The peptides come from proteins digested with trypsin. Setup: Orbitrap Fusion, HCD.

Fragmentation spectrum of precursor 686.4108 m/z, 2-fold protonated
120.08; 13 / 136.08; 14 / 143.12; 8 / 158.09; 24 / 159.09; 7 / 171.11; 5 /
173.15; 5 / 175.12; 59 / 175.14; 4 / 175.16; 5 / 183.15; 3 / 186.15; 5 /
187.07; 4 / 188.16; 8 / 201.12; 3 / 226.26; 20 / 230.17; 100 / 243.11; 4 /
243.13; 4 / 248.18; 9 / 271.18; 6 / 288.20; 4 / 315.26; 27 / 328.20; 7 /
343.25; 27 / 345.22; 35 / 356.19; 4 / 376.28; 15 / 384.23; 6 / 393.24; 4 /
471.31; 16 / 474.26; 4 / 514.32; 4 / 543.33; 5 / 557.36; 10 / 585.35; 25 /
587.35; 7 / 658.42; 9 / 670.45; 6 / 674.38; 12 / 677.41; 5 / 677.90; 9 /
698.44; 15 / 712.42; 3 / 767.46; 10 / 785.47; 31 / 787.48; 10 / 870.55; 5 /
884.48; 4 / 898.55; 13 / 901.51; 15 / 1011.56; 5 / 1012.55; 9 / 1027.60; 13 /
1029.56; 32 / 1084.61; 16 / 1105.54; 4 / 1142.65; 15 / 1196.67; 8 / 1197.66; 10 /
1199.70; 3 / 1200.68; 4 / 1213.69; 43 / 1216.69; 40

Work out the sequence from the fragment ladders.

Precursor m/z 686.4108 at 2+ works out to 1370.807 Da neutral mass.

y ions, from the C-terminus, starting at water plus a proton (19.018):
y1 175.12: +156.10 = R
y2 288.20: +113.08 = L/I
y3 345.22: +57.02 = G
y4 474.26: +129.04 = E
y5 587.35: +113.09 = L/I
y6 674.38: +87.03 = S
y8 901.51: +227.13 = tentatively A + R, or L/I + N, or Q + V, order unknown
y9 1029.56: +128.05 = Q
From the final y ion to the whole peptide (MH+): 342.25 = L/I with the terminal +229.16

b series, read from the N-terminus, beginning at a proton (1.007):
b1 343.25: +342.24 = L/I with the terminal +229.16
b2 471.31: +128.06 = Q
b3 585.35: +114.04 = N
b4 698.44: +113.09 = L/I
b5 785.47: +87.03 = S
b6 898.55: +113.08 = L/I
b7 1027.60: +129.05 = E
b8 1084.61: +57.01 = G
Gap between the last b ion and the whole peptide (MH+, less water): 269.19 = tentatively L/I + R, order unknown

Peptide matched to the spectrum: [TMT6plex]-LQNLSLEGLR, computed mass 1370.808 Da. Telling L from I takes more than these masses.

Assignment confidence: almost certain
Annotation: 143.12 [internal GL-CO], 158.09 [y1-NH3], 171.11 [internal GL], 175.12 [y1], 187.07 [internal EG], 201.12 [internal LS], 230.17 [whole tag], 243.11 [internal QN], 243.13 [internal LE], 271.18 [y2-NH3], 288.20 [y2], 315.26 [a1], 328.20 [y3-NH3], 343.25 [b1], 345.22 [y3], 356.19 [internal QNL], 471.31 [b2], 474.26 [y4], 557.36 [a3], 585.35 [b3], 587.35 [y5], 670.45 [a4], 674.38 [y6], 677.41 [precursor-H2O^2], 677.90 [precursor-NH3^2], 698.44 [b4], 767.46 [b5-H2O], 785.47 [b5], 884.48 [y8-NH3], 898.55 [b6], 901.51 [y8], 1011.56 [y9-H2O], 1012.55 [y9-NH3], 1027.60 [b7], 1029.56 [y9], 1084.61 [b8]